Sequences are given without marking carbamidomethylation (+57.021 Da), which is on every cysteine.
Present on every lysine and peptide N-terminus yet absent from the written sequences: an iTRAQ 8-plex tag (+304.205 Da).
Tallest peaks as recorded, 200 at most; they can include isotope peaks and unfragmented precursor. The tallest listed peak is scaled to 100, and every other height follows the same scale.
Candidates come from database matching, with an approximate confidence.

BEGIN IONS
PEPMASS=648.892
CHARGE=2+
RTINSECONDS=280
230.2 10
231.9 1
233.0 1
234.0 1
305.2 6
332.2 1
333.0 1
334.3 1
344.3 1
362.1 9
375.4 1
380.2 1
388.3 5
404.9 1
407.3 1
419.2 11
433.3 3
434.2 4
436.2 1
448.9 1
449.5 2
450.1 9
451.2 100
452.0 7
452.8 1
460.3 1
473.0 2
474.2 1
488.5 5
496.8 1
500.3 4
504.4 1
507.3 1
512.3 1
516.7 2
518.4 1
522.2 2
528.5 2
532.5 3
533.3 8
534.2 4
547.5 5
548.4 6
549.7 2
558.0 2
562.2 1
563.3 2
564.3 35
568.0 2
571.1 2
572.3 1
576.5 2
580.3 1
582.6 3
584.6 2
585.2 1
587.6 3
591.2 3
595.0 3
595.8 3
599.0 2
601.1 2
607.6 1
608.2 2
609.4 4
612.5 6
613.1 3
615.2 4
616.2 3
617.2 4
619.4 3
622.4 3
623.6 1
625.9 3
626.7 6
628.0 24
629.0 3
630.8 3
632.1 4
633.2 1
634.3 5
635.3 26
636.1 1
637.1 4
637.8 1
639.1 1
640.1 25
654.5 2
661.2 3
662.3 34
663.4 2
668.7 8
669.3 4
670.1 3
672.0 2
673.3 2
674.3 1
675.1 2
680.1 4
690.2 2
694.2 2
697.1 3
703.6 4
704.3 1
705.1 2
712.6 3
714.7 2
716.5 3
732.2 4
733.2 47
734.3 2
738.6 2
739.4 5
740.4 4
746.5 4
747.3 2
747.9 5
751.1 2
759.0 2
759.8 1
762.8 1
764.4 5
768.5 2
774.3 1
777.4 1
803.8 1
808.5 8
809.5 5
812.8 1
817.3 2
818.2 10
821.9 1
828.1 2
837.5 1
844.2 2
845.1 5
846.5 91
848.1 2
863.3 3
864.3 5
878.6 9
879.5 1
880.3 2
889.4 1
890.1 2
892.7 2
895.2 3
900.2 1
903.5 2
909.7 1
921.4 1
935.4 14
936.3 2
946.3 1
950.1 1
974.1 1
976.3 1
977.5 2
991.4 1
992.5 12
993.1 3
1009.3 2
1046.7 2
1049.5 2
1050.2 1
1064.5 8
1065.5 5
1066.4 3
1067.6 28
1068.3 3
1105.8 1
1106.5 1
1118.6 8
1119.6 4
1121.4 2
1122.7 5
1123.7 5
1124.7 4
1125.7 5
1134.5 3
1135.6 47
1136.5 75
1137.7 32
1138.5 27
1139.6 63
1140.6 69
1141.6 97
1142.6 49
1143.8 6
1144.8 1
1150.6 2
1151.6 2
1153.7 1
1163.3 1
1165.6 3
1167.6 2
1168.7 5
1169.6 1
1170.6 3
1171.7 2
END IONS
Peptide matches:
#1 GGNEAIK 99%
Mods: only the fixed ones
Elemental formula: C42[13C]14H97N15[15N]2O17
Theoretical neutral mass: 1295.7659 Da
Matched intensity: 29%
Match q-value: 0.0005
Order not shown by the fragments: none
Ions assigned:
y1+ 451.2
b6+ 846.5
b5+ 733.2
y2+ 564.3
b4+ 662.3
y3+ 635.3
y6+ 935.4
b2+ 419.2
b1+ 362.1
y5+ 878.6
b3+ 533.3
y1+ isotope 452.0
y4+ 764.4
b3+ isotope 534.2
y1-NH3+ 434.2
b4+ isotope 663.4
b5+ isotope 734.3
y6+ isotope 936.3
y3+ isotope 636.1
y5+ isotope 879.5

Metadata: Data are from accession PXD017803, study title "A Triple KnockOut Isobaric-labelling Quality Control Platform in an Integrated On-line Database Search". The sample comes from Saccharomyces cerevisiae. The study presents a quality control platform for isobaric-tag (TMTpro) quantification built on a Triple Knock-Out yeast digest standard, in which knockout channels reveal ratio compression from ion interference. Labelled standard digests are acquired with different acquisition methods to compare interference and instrument performance. Peptides were generated by digestion with trypsin. Tandem mass spectra were obtained by CID. The fragment scans are low resolution (about ±0.5 m/z).